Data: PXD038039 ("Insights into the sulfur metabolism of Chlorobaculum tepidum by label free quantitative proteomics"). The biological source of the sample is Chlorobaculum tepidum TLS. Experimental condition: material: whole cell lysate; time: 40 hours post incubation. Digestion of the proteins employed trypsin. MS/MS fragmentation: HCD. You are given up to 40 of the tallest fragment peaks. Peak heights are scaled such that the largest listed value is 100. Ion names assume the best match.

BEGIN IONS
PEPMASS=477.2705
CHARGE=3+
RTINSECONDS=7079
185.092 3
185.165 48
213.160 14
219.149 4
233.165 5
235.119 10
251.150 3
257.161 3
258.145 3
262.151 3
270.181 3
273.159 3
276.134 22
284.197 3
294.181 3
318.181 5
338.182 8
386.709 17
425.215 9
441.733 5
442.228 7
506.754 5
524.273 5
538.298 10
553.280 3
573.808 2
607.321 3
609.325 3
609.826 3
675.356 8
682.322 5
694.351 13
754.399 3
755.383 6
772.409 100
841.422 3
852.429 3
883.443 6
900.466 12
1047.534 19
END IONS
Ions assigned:
a2 185.165
b2 213.160
internal PH 235.119
internal HL 251.150
y2 262.151
internal VAV 270.181
internal FQ 276.134
b3 284.197
internal AVF 318.181
y5²⁺ 338.182
y6²⁺ 386.709
y3 425.215
y7-H2O²⁺ 441.733
y7-NH3²⁺ 442.228
y8²⁺ 524.273
y4 538.298
y9²⁺ 573.808
y10²⁺ 609.325
y10²⁺ isotope 609.826
y5 675.356
y6-H2O 754.399
y6-NH3 755.383
y6 772.409
y7-NH3 883.443
y7 900.466
y8 1047.534
Ranking:
1. IVAVFQPHLYSR [very strong, 99%]
PTMs: none | Precursor error: +1.3 ppm | Backbone bonds with an ion: 9 of 11 | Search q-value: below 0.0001 | Protein: UDP-N-acetylmuramate--L-alanine ligase (murC, Q8KGD5) | Residues whose order the peaks leave open: I1-V2, S11-R12